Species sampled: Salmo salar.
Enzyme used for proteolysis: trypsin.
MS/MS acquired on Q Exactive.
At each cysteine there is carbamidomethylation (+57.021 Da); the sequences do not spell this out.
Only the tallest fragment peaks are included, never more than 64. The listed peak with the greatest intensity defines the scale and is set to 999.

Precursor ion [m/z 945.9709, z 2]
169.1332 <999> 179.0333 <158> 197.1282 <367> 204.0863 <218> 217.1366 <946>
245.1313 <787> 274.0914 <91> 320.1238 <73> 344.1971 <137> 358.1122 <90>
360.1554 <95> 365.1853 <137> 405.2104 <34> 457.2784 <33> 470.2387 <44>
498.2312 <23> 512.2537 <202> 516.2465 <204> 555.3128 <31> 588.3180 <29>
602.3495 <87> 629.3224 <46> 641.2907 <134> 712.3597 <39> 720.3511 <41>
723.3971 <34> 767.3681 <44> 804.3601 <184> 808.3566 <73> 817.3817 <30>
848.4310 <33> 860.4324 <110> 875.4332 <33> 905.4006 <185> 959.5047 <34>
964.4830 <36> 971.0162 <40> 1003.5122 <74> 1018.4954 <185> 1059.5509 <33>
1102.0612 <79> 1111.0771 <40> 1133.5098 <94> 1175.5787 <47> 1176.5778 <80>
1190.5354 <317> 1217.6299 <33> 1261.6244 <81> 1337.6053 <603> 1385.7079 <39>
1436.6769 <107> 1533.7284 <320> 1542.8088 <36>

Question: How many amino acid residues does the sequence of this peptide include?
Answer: Residue count: 16.

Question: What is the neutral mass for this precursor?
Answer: Using (m/z − 1.00728) × 2, the mass is 1889.927 Da.

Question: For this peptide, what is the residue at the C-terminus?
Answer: K (lysine).

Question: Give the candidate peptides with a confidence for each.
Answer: IMIPVFGDLTYEFSMK - 0.99

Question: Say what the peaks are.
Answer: internal PV-28 169.1332, internal PV 197.1282, a2 217.1366, b2 245.1313, internal FGD 320.1238, internal PVF 344.1971, y3 365.1853, internal IPVF 457.2784, y4 512.2537, internal PVFGD 516.2465, y5 641.2907, y13^2 767.3681, y6 804.3601, y7 905.4006, y8 1018.4954, y9 1133.5098, y10 1190.5354, y11 1337.6053, y12 1436.6769, y13 1533.7284

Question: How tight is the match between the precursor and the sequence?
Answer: The error is -1.8 ppm relative to the theoretical m/z of 945.9726.

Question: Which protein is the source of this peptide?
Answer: Apolipoprotein B-100 (LOC106571178, A0A1S3M854), residues 2793 to 2808.

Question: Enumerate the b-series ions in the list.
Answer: b2.